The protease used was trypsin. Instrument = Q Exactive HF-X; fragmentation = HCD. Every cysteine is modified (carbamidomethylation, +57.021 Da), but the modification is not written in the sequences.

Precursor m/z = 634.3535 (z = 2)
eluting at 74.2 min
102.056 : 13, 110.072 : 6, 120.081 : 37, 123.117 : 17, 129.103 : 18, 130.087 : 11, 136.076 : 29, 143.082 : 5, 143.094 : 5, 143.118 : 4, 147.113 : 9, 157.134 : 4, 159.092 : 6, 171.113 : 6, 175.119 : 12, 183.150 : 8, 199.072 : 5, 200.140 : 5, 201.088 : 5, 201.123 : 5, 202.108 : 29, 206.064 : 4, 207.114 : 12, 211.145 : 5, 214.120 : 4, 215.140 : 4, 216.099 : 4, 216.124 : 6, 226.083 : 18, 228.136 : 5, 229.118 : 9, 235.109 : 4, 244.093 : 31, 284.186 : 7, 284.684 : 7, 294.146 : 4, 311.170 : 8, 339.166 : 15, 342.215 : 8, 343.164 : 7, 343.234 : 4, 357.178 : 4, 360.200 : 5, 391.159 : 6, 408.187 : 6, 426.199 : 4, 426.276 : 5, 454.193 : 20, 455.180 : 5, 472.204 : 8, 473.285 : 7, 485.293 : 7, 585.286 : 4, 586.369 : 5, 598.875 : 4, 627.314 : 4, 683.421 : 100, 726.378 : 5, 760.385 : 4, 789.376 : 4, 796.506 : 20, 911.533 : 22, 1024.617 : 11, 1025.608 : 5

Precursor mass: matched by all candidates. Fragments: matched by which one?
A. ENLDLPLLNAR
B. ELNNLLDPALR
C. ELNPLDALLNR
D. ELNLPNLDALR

A fits best. Count of matched b and y ions: 13 for A, 3 for B, 4 for C and 3 for D.

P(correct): 99%
Matched peaks: 102.06 (a1), 175.12 (y1), 183.15 (internal LP-CO), 200.14 (internal NL-CO), 201.12 (internal LD-CO), 211.15 (internal LP), 216.10 (a2), 226.08 (b2-H2O), 228.14 (internal NL), 229.12 (internal LD), 244.09 (b2), 339.17 (b3-H2O), 342.22 (y6 2+), 343.16 (internal NLD), 357.18 (b3), 360.20 (y3), 454.19 (b4-H2O), 455.18 (b4-NH3), 472.20 (b4), 473.29 (y4), 585.29 (b5), 586.37 (y5), 683.42 (y6), 796.51 (y7), 911.53 (y8), 1024.62 (y9)